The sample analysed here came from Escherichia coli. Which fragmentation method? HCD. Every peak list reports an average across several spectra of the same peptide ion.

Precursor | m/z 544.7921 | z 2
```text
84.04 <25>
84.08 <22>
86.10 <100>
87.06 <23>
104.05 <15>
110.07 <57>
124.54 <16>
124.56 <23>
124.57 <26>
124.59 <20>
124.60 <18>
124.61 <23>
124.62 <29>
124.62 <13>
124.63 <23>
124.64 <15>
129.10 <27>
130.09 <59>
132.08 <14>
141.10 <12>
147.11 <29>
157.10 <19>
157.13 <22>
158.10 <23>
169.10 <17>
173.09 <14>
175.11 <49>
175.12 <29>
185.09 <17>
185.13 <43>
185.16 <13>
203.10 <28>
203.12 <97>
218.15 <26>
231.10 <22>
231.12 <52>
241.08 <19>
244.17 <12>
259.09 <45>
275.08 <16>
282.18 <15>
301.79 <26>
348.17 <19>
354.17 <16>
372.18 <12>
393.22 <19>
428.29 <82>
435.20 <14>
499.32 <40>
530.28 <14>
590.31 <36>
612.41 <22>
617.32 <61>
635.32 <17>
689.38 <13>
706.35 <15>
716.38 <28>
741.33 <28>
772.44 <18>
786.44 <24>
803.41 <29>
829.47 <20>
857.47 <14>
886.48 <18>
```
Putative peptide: LATPASIAGC[Carbamidomethyl]K (very strong)
Mods: carbamidomethylation on C10
Theoretical neutral mass: 1087.5696 Da
Bond coverage: 6 of 10
Species: Escherichia coli
Order not shown by the fragments: L1-A2, S6-I7, A8-C10
Peak labels: 84.08 imm(K-NH3), 86.10 imm(L/I), 129.10 y1-H2O, 130.09 y1-NH3, 147.11 y1, 157.13 a2, 185.13 b2, 435.20 y4, 635.32 y6, 706.35 y7, 803.41 y8